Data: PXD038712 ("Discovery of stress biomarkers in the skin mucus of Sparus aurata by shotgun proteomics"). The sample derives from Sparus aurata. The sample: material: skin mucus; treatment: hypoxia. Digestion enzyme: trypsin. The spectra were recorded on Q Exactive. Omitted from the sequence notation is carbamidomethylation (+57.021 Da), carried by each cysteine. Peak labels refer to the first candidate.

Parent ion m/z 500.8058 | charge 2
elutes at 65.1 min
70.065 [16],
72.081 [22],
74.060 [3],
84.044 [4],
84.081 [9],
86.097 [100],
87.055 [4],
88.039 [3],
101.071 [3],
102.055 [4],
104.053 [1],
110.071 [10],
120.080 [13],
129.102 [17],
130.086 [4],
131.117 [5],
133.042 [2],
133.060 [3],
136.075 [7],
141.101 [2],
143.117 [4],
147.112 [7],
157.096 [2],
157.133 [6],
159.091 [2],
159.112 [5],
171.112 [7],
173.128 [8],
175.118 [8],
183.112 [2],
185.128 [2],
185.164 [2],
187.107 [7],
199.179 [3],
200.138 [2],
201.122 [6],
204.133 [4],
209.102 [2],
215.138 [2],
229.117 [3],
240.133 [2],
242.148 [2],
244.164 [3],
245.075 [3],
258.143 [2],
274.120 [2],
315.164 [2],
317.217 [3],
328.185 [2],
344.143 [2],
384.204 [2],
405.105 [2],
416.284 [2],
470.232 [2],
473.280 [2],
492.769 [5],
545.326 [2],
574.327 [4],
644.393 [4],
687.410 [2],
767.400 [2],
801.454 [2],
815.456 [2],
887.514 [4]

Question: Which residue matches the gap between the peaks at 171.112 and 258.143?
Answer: That is a gap of 87.031, so it matches serine (S) (residue mass 87.032).

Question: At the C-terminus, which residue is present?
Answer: Lysine (K)

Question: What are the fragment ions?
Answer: 72.08 (immonium V) | 84.04 (immonium E-H2O) | 84.08 (immonium K-NH3) | 86.10 (immonium L/I) | 102.06 (immonium E) | 129.10 (y1-H2O) | 130.09 (y1-NH3) | 143.12 (a2) | 147.11 (y1) | 171.11 (b2) | 187.11 (y2-NH3) | 201.12 (internal VE-CO) | 204.13 (y2) | 229.12 (internal VE) | 240.13 (b3-H2O) | 258.14 (b3) | 317.22 (y3) | 328.19 (internal VVE) | 416.28 (y4) | 545.33 (y5) | 644.39 (y6) | 887.51 (y9)

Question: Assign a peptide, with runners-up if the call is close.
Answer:
  IGSVVEVIGK - 0.99

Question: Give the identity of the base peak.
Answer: What appears at m/z 86.097 is immonium L/I, namely the immonium ion of leucine or isoleucine.

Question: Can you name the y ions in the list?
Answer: y1, y2, y3, y4, y5, y6 and y9.

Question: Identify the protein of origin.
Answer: Dynactin subunit 1 (DCTN1, A0A671VQY2), residues 46 to 55.